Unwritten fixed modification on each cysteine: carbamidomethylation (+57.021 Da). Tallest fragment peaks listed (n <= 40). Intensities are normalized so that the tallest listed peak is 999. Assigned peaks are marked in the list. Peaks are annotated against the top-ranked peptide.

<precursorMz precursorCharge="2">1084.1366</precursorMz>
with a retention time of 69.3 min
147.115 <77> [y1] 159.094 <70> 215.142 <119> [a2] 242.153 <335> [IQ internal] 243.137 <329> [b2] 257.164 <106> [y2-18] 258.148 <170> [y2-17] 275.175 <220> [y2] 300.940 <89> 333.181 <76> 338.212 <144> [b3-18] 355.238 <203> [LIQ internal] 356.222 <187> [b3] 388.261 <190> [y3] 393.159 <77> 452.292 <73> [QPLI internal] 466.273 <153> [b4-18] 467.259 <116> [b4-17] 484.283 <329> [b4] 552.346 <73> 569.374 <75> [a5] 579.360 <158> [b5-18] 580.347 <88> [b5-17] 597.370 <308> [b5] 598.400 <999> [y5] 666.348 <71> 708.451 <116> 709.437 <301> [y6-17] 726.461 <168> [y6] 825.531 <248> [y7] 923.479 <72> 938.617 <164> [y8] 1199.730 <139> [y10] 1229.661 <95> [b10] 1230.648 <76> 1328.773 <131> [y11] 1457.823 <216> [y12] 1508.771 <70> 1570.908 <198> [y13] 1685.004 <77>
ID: ELIQLLEENFIVQPLIQK
ID confidence: 0.99
Elemental formula: C101H167N23O29
Calculated mass: 2166.2300 Da
Precursor error: +13.2 ppm
Matched intensity: 87%
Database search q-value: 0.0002
From protein: Probable dual-specificity RNA methyltransferase RlmN (rlmN, A0AAW9K3E4)
Species: Carnobacterium maltaromaticum
Precursor neutral mass: 2166.259 Da
Order taken from the database: E1-L2, N9-F10, P14-L15

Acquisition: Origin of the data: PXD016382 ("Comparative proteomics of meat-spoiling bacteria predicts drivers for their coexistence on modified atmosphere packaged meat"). Sample conditions: material: bacterial cells; medium: meat simulation medium; time: exponential growth phase. For digestion, trypsin was used. Measured on Q Exactive HF-X (HCD).